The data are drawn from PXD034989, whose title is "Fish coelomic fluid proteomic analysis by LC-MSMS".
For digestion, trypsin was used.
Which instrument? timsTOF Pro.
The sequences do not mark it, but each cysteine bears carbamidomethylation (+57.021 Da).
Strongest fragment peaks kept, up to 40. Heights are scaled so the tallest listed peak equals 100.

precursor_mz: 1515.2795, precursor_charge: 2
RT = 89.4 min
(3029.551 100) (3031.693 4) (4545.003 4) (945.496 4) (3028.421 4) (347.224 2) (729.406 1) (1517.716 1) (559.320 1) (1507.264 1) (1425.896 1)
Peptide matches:
  IFALNSGLEPVTDNINVEIM(ox)NPDGITVK - uncertain
Fragment ions: 347.22 y3 | 729.41 y7 | 559.32 b5 | 945.50 b9 | 3029.55 prec